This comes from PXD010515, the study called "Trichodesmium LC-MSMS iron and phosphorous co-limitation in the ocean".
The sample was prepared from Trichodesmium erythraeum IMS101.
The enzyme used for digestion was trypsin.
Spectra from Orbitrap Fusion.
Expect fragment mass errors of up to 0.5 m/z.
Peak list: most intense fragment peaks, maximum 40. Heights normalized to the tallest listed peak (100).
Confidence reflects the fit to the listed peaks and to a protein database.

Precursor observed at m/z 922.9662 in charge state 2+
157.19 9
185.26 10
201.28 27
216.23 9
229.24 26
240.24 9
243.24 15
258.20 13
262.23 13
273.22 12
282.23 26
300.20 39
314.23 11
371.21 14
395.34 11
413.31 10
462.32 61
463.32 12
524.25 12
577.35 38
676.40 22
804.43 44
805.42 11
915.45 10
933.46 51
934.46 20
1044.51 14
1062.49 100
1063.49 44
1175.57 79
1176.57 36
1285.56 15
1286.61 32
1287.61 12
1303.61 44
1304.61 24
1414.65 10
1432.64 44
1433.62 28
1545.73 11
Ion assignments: 262.23 = y2+ | 462.32 = y4+ | 577.35 = y5+ | 676.40 = y6+ | 804.43 = y7+ | 933.46 = y8+ | 1062.49 = y9+ | 1175.57 = y10+ | 1303.61 = y11+ | 1432.64 = y12+ | 1545.73 = y13+ | 229.24 = b2+ | 300.20 = b3+ | 413.31 = b4+ | 157.19 = y1-H2O+ | 915.45 = y8-H2O+ | 1044.51 = y9-H2O+ | 1285.56 = y11-H2O+ | 1286.61 = y11-NH3+ | 1414.65 = y12-H2O+ | 282.23 = b3-H2O+ | 395.34 = b4-H2O+ | 524.25 = b5-H2O+ | 201.28 = a2+ | 463.32 = y4+ isotope | 805.42 = y7+ isotope | 934.46 = y8+ isotope | 1063.49 = y9+ isotope | 1176.57 = y10+ isotope | 1287.61 = y11-NH3+ isotope | 1304.61 = y11+ isotope | 1433.62 = y12+ isotope
Possible peptides:
1. EVALEQLEEQVDSLSR (very high, 99%)
PTMs: none
Chemical formula: C77H129N21O31
Bond coverage: 12 of 15
From protein: ATP synthase subunit b' (atpF2, Q112Z3)
Organism: Trichodesmium erythraeum
Measured neutral mass: 1843.918 Da